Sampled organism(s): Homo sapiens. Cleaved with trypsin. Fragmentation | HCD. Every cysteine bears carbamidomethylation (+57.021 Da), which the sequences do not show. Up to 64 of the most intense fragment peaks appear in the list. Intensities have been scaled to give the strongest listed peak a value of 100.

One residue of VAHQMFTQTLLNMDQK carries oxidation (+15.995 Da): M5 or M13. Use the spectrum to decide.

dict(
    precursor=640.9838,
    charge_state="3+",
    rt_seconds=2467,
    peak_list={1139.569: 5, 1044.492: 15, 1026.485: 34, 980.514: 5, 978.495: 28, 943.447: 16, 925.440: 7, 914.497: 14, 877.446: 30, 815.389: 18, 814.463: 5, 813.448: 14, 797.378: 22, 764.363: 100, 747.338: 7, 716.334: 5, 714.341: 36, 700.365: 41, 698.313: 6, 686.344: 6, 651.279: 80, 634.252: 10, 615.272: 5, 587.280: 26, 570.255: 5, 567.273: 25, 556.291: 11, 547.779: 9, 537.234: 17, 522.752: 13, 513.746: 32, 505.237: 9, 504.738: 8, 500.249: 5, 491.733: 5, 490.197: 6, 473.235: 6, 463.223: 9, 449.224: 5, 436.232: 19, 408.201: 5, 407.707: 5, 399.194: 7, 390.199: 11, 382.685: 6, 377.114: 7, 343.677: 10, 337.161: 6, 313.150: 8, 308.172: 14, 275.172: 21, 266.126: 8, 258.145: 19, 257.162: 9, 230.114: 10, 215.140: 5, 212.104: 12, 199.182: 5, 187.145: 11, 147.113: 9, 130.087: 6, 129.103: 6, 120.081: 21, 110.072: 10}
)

Assigned site M13: VAHQMFTQTLLNM[+15.9949]DQK. y5 at 651.279, b6 at 714.341 and y6 at 764.363 can be matched with the modification on M13, but not with it on M5.

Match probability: 99%
Ions assigned: 110.07: imm. H, 120.08: imm. F, 129.10: y1-H2O, 130.09: y1-NH3, 147.11: y1, 187.15: int. TL-CO, 212.10: int. TQ-H2O, 215.14: int. TL, 230.11: int. TQ, 257.16: y2-H2O, 258.15: y2-NH3, 266.13: int. HQ, 275.17: y2, 308.17: b3, 337.16: int. AHQ, 377.11: int. NM[+15.9949]D, 382.69: y6^2, 390.20: y3, 399.19: b7-H2O^2, 408.20: b7^2, 436.23: b4, 463.22: b8-H2O^2, 473.24: y4-CH4SO, 490.20: int. LNM[+15.9949]D, 513.75: b9-H2O^2, 522.75: b9^2, 537.23: y4, 567.27: b5, 587.28: y5-CH4SO, 634.25: y5-NH3, 651.28: y5, 686.34: a6, 700.37: y6-CH4SO, 714.34: b6, 747.34: y6-NH3, 764.36: y6, 797.38: b7-H2O, 813.45: y7-CH4SO, 815.39: b7, 877.45: y7, 914.50: y8-CH4SO, 925.44: b8-H2O, 943.45: b8, 978.50: y8, 1026.49: b9-H2O, 1044.49: b9, 1139.57: b10-H2O